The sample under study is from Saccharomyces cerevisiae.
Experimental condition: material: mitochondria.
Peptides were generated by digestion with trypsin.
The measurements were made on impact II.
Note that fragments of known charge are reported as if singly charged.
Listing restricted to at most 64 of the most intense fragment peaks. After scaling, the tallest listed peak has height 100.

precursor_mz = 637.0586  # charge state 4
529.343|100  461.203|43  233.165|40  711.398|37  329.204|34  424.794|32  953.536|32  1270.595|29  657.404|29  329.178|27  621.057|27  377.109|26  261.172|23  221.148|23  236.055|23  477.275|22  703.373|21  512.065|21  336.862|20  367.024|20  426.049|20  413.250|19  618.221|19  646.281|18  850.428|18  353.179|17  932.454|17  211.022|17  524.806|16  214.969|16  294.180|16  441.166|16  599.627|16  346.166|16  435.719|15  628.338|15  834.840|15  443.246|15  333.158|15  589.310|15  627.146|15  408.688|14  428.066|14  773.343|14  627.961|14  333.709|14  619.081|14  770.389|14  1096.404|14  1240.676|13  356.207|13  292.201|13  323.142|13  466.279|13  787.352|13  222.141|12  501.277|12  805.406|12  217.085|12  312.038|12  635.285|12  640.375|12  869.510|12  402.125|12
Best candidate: LFSEMDEDFKPSFEWQQLIR (confidence 60%)
Fragment matches:
529.34: y(4)
657.40: y(5)
329.20: y(5) 2+
787.35: b(13) 2+
640.38: y(5)-NH3
233.17: a(2)